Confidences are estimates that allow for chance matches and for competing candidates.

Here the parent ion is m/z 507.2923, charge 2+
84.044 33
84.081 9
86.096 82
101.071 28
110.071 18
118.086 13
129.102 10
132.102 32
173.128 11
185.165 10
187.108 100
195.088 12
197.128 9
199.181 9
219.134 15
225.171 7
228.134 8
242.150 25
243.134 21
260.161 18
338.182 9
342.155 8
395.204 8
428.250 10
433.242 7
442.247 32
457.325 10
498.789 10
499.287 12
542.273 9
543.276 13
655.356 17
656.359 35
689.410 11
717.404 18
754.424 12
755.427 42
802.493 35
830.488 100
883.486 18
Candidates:
1) TVHGFLVQL - 99%
PTMs: none
Calculated monoisotopic mass: 1012.5706 Da
Intensity explained: 37%
Backbone bonds with an ion: 6 of 8
Protein: C-1-tetrahydrofolate synthase, cytoplasmic (MTHFD1, P11586)
Location: 93-101
Protein's organism: Homo sapiens
Fragment assignments: 84.044 -> immonium Q-NH3 | 86.096 -> immonium L/I | 101.071 -> immonium Q | 110.071 -> immonium H | 132.102 -> y1 | 173.128 -> a2 | 242.150 -> y2-H2O | 243.134 -> y2-NH3 | 260.161 -> y2 | 338.182 -> b3 | 342.155 -> int(HGF) | 395.204 -> b4 | 542.273 -> b5 | 655.356 -> b6 | 754.424 -> b7

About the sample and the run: Source organism: Homo sapiens. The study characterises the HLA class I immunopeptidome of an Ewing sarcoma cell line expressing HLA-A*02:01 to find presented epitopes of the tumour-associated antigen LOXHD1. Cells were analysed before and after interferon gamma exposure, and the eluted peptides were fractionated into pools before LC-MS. Recorded for this sample: run type: fraction series; strain: SK-N-MC expressing HLA-A*02:01; material: cells; health: Ewing sarcoma; treatment: interferon gamma; dose: 100 IU/mL; time: 24 h; extract: HLA class I peptides (bb7.2 immunoprecipitation); fraction: 1. The peptides were measured without protease digestion. Acquired on Orbitrap Fusion with HCD.